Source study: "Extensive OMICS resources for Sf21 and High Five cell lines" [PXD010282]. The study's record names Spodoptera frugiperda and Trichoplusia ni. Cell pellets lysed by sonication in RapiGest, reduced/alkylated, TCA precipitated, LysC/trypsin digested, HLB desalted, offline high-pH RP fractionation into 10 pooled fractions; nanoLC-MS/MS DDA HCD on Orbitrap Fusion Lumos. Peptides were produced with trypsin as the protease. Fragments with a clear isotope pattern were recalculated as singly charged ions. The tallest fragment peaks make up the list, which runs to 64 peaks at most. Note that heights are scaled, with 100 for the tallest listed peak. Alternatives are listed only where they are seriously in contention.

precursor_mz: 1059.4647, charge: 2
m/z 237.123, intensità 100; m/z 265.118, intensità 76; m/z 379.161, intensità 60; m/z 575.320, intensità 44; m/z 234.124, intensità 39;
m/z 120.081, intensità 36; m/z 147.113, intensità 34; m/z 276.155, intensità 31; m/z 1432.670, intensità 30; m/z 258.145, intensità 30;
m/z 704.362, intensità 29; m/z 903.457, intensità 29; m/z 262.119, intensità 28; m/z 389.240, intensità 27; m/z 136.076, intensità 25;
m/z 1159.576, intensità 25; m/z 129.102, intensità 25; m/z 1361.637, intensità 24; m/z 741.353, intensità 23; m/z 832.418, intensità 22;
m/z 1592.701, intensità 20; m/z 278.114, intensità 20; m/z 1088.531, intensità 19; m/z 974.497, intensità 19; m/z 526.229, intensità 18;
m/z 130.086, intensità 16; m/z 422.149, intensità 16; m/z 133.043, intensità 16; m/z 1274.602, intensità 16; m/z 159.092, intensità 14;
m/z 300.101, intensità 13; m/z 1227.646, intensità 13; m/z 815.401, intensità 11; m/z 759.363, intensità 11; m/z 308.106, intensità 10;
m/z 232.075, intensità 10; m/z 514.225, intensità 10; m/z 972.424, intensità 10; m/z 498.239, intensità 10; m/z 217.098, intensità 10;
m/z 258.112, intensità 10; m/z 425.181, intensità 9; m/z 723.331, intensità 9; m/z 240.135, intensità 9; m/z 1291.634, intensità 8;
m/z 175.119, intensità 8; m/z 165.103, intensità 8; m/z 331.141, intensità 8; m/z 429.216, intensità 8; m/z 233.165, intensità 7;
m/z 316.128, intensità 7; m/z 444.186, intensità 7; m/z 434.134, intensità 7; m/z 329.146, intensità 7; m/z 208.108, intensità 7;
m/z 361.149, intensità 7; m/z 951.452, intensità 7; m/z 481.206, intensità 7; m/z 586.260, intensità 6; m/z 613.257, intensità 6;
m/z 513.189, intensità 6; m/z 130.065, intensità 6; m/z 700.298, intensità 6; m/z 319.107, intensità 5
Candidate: TYNFC(+57.02)ASDANAAQEWIEK [0.99]
Modified residues: carbamidomethylation on C5; Molecular formula: C92H132N24O32S; Explained intensity: 84%; Neutral mass: 2116.915 Da
Fragment annotation:
m/z 237.123, intensità 100 [a2]; m/z 265.118, intensità 76 [b2]; m/z 379.161, intensità 60 [b3]; m/z 575.320, intensità 44 [y4]; m/z 234.124, intensità 39 [internal NF-CO];
m/z 120.081, intensità 36 [immonium F]; m/z 147.113, intensità 34 [y1]; m/z 276.155, intensità 31 [y2]; m/z 1432.670, intensità 30 [y13]; m/z 258.145, intensità 30 [y2-H2O];
m/z 704.362, intensità 29 [y5]; m/z 903.457, intensità 29 [y7]; m/z 262.119, intensità 28 [internal NF]; m/z 389.240, intensità 27 [y3]; m/z 136.076, intensità 25 [immonium Y];
m/z 1159.576, intensità 25 [y10]; m/z 129.102, intensità 25 [y1-H2O]; m/z 1361.637, intensità 24 [y12]; m/z 741.353, intensità 23 [?]; m/z 832.418, intensità 22 [y6];
m/z 1592.701, intensità 20 [y14]; m/z 278.114, intensità 20 [internal YN]; m/z 1088.531, intensità 19 [y9]; m/z 974.497, intensità 19 [y8]; m/z 526.229, intensità 18 [b4];
m/z 130.086, intensità 16 [y1-NH3]; m/z 422.149, intensità 16 [internal NFC(+57.02)]; m/z 133.043, intensità 16 [immonium C(cam)]; m/z 1274.602, intensità 16 [y11]; m/z 159.092, intensità 14 [immonium W];
m/z 300.101, intensità 13 [?]; m/z 1227.646, intensità 13 [?]; m/z 815.401, intensità 11 [y6-NH3]; m/z 759.363, intensità 11 [?]; m/z 308.106, intensità 10 [internal FC(+57.02)];
m/z 232.075, intensità 10 [internal C(+57.02)A]; m/z 514.225, intensità 10 [?]; m/z 972.424, intensità 10 [?]; m/z 498.239, intensità 10 [a4]; m/z 217.098, intensità 10 [?];
m/z 258.112, intensità 10 [internal QE]; m/z 425.181, intensità 9 [internal YNF]; m/z 723.331, intensità 9 [?]; m/z 240.135, intensità 9 [?]; m/z 1291.634, intensità 8 [?];
m/z 175.119, intensità 8 [?]; m/z 165.103, intensità 8 [?]; m/z 331.141, intensità 8 [?]; m/z 429.216, intensità 8 [internal EWI]; m/z 233.165, intensità 7 [?];
m/z 316.128, intensità 7 [internal EW]; m/z 444.186, intensità 7 [internal QEW]; m/z 434.134, intensità 7 [internal C(+57.02)ASD]; m/z 329.146, intensità 7 [internal AQE]; m/z 208.108, intensità 7 [?];
m/z 361.149, intensità 7 [b3-H2O]; m/z 951.452, intensità 7 [?]; m/z 481.206, intensità 7 [?]; m/z 586.260, intensità 6 [?]; m/z 613.257, intensità 6 [?];
m/z 513.189, intensità 6 [?]; m/z 130.065, intensità 6 [?]; m/z 700.298, intensità 6 [?]; m/z 319.107, intensità 5 [internal C(+57.02)AS]